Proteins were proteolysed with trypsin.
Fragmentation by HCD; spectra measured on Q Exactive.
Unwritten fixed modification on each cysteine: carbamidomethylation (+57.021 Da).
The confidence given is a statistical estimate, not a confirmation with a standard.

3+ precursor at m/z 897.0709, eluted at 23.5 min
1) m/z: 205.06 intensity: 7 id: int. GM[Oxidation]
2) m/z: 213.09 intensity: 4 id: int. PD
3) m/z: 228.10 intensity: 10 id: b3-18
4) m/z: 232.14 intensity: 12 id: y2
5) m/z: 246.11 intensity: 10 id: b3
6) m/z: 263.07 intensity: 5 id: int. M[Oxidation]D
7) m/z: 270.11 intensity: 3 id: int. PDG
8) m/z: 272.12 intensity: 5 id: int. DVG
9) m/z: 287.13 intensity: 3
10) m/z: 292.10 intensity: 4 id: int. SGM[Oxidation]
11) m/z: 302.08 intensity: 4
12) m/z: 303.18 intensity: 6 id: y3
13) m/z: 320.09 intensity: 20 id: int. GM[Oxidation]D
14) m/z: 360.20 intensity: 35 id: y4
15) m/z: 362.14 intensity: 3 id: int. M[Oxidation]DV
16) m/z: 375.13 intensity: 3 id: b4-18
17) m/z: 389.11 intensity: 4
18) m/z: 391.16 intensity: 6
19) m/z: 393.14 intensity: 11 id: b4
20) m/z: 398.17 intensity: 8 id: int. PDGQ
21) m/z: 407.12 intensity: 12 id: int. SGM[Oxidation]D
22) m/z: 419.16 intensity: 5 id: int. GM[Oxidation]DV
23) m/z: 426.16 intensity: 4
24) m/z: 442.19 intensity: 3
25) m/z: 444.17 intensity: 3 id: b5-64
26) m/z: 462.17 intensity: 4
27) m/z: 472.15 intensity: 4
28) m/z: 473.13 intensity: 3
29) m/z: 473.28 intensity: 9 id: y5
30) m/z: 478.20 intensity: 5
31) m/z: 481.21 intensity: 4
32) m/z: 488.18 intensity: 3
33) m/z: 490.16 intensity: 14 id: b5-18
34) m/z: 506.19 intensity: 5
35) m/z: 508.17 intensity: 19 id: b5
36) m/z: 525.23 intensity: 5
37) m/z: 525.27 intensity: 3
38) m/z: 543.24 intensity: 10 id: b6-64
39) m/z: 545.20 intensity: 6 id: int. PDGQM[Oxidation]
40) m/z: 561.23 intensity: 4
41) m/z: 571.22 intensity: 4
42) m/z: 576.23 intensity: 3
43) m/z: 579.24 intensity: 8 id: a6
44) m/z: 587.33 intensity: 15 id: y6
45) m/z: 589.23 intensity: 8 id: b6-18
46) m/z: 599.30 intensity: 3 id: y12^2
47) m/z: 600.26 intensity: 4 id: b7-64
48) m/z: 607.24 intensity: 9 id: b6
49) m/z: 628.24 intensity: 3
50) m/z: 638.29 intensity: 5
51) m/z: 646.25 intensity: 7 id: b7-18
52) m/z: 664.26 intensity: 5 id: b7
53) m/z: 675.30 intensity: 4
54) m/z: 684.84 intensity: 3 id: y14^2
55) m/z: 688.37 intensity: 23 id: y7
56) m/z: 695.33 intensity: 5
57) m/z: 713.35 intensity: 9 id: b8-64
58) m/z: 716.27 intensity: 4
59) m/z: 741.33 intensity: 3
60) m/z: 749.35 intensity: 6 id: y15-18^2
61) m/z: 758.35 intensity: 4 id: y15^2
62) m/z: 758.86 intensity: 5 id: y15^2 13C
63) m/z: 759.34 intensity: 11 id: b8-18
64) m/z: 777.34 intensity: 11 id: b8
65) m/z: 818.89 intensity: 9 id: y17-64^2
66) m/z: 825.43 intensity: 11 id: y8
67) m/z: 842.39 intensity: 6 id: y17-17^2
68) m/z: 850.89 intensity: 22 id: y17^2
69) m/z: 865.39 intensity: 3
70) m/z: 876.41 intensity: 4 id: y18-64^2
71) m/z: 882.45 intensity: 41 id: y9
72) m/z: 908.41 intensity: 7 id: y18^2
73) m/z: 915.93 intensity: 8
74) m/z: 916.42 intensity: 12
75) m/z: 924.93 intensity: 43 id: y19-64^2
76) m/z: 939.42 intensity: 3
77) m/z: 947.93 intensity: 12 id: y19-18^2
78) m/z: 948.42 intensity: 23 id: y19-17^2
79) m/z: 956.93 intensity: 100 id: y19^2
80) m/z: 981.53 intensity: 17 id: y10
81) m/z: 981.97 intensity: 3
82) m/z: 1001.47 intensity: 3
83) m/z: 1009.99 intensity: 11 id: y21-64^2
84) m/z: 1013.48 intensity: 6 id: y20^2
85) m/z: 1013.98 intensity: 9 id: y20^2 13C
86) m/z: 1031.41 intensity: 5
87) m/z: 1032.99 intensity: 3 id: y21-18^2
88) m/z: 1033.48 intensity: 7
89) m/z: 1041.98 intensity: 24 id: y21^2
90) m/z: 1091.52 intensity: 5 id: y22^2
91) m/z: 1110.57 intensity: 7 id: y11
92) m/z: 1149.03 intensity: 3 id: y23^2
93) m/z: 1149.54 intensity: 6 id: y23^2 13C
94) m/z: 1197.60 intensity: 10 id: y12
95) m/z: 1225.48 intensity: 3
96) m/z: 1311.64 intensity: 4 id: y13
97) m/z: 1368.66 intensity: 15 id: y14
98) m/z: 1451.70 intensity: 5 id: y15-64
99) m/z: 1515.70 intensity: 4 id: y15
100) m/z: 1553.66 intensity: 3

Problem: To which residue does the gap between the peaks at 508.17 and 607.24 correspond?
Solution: Gap 99.07: valine (V), residue mass 99.07.

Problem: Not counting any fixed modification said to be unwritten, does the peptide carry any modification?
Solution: Yes, it has oxidation on M4 and oxidation on M13.

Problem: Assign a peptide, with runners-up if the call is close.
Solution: TSGM[Oxidation]DVGLPDGQM[Oxidation]GNSEVGHTNIGAGR (confident, 99%)

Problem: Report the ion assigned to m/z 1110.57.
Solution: At m/z 1110.57 the ion is y11, which denotes the last 11 residues (EVGHTNIGAGR), charge 1+.